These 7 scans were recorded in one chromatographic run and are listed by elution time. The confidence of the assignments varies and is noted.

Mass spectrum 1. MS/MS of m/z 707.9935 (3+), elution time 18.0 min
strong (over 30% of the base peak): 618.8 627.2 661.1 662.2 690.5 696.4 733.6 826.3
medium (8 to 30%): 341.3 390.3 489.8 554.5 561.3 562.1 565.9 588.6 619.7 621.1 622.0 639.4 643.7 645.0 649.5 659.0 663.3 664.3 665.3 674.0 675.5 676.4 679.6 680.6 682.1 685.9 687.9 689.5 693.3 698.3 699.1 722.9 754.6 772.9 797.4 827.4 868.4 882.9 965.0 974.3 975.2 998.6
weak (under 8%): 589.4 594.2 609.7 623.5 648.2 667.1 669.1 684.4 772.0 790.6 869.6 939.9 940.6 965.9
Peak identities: {"y4": 390.3, "y10^2+": 489.8, "y11^2+": 554.5, "y6": 561.3, "y12^2+": 618.8, "y19^3+": 627.2, "b6-H2O": 639.4, "y7": 662.2, "y7 13C": 663.3, "y13^2+": 676.4, "y15^2+": 733.6, "y8": 790.6, "y16^2+": 797.4, "y17^2+": 826.3, "b9-H2O": 868.4, "y19^2+": 939.9}
Putative peptide: QDDLGKGGN[+0.9840]EESTKTGNAGSR (0.95)

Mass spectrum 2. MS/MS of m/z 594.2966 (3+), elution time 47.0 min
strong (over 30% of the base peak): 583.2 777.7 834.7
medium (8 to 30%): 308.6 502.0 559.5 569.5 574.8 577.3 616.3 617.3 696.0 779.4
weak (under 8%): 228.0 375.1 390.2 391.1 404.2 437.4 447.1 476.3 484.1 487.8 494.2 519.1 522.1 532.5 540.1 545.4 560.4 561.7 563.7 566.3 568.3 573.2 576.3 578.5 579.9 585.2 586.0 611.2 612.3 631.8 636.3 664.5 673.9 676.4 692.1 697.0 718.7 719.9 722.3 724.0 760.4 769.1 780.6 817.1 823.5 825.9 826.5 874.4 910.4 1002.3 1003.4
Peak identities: {"b2": 228.0, "b5^2+ or y5^2+": 308.6, "y3": 404.2, "b8^2+": 502.0, "y9^2+ or b9^2+": 583.2, "y5 or b5": 616.3, "y11^2+": 696.0, "y12^2+": 777.7, "y6": 779.4, "y13^2+": 834.7}
Putative peptide: LNYKPQEEYPDLSK[+57.0215] (0.45) / LNYKPQEEYPD[+57.0215]LSK (0.25)

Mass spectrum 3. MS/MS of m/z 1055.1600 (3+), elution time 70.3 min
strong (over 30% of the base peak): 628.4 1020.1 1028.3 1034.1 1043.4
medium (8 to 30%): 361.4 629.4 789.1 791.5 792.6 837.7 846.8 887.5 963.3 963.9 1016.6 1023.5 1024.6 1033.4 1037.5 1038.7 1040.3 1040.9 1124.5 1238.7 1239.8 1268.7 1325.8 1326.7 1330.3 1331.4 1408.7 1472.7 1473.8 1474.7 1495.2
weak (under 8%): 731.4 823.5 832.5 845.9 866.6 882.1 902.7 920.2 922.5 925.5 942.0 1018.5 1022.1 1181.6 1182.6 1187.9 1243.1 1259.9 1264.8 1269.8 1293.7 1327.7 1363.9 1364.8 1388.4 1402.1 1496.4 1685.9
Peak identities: {"y3": 361.4, "y6": 628.4, "y6 13C": 629.4, "y7": 791.5, "y7 13C": 792.6, "b14-H2O^2+": 837.7, "b14^2+": 846.8, "y8": 922.5, "b16^2+ or y26^3+": 963.9, "b8": 1016.6, "b18^2+": 1020.1, "y9": 1023.5, "y9 13C": 1024.6, "y10": 1124.5, "y11": 1181.6, "y11 13C": 1182.6, "y12": 1238.7, "y12 13C": 1239.8, "b22^2+": 1268.7, "y13": 1325.8, "y13 13C": 1326.7, "b11": 1363.9, "b11 13C": 1364.8, "y25^2+": 1388.4, "y14": 1472.7, "y14 13C": 1473.8, "b27^2+": 1495.2, "y16": 1685.9}
Putative peptide: C[+57.0215]DIDIRKDLYAN[+0.9840]NVM[+15.9949]SGGTTMYPGIADR (0.35) / C[+57.0215]DIDIRKDLYANNVM[+15.9949]SGGTTMYPGIADR picked at isotope +1 (0.20) / C[+57.0215]DIDIRKDLYANN[+0.9840]VM[+15.9949]SGGTTMYPGIADR (0.15) / C[+57.0215]DIDIR[+0.9840]KDLYANNVM[+15.9949]SGGTTMYPGIADR (0.10)

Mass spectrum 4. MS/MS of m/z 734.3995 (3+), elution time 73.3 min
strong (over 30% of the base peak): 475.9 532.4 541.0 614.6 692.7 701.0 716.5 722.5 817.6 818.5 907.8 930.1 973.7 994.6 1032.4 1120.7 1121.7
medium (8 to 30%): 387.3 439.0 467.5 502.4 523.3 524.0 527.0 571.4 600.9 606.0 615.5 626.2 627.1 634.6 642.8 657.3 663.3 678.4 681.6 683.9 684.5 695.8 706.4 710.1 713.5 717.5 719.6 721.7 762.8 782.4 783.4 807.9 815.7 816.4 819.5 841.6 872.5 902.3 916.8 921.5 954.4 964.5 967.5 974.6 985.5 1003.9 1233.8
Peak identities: {"y3": 387.3, "y4": 502.4, "b9-H2O^2+": 532.4, "b5": 571.4, "b10-H2O^2+ or b16^3+": 606.0, "y5": 615.5, "b11-H2O^2+": 634.6, "y6": 716.5, "y6 13C": 717.5, "b7": 782.4, "b7 13C": 783.4, "y14^2+": 816.4, "y7": 817.6, "y7 13C": 818.5, "b15-H2O^2+": 841.6, "b16^2+": 907.8, "b17^2+": 964.5, "y9": 973.7, "y9 13C": 974.6, "y10": 1120.7, "y10 13C": 1121.7, "y11": 1233.8}
Putative peptide: HGVYNPNK[+58.0055]IFGVTTLDIVR (0.75)

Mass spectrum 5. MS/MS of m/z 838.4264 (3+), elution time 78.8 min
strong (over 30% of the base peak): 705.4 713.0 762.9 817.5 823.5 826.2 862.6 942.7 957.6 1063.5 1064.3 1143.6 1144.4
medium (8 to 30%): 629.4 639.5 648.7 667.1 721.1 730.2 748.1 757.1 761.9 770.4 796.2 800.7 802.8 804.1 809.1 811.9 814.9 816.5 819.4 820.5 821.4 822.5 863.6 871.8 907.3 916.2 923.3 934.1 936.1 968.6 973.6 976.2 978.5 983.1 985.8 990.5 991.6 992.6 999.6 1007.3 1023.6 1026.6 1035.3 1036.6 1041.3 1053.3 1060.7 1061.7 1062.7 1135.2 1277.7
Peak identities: {"b7": 629.4, "b14^2+": 705.4, "b15^2+": 761.9, "y22^3+": 762.9, "b16^2+": 826.2, "y8": 862.6, "y8 13C": 863.6, "y17^2+": 942.7, "y9": 990.5, "y20^2+": 1035.3, "y21^2+": 1063.5, "y22^2+": 1143.6}
Putative peptide: LLC[+57.0215]GGGAAADRGYFIQPTVFGDVK picked at isotope +1 (0.75) / LLC[+57.0215]GGGAAADRGYFIQ[+0.9840]PTVFGDVK (0.10)

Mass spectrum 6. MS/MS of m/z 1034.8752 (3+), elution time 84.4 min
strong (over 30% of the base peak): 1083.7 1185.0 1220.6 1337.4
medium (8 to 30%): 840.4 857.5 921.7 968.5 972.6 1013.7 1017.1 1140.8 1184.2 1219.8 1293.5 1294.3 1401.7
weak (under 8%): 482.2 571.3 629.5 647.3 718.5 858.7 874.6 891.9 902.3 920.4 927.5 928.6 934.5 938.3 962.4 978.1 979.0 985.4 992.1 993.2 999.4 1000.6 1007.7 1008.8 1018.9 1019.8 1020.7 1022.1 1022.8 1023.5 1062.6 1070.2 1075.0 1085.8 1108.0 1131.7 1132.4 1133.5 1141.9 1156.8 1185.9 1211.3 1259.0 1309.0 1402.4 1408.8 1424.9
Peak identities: {"y5": 571.3, "b6-H2O": 647.3, "y7-NH3 or y15^2+": 840.4, "y7": 857.5, "y7 13C": 858.7, "b9-H2O": 920.4, "y16^2+": 921.7, "b9": 938.3, "y26^3+": 968.5, "y8": 972.6, "y17^2+": 978.1, "y9": 1085.8, "y20^2+": 1140.8, "y10": 1156.8, "y21^2+": 1184.2, "y22^2+": 1219.8, "y23^2+": 1293.5, "y25^2+": 1401.7}
Putative peptide: EATESFASDPILYRPVAVALDTK[+57.0215]GPEIR (0.60) / EATESFASDPILYRPVAVALDTKGPE[+57.0215]IR (0.10)

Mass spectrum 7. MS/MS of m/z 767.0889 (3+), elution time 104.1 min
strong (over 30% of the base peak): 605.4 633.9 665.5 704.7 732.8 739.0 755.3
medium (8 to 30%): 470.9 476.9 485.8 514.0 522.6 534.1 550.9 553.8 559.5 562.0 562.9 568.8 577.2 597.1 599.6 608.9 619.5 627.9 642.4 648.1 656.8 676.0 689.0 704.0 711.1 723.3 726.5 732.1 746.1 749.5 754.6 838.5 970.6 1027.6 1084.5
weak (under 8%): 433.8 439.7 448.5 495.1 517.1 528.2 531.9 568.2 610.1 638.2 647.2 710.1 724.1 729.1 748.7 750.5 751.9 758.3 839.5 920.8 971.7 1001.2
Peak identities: no assignments
Putative peptide: unidentified

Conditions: The biological material was derived from Mus musculus. The enzyme used for digestion was trypsin. Tandem mass spectra were obtained on LTQ Orbitrap Elite by means of CID fragmentation. Low-resolution MS/MS; allow 0.5 m/z on fragment masses.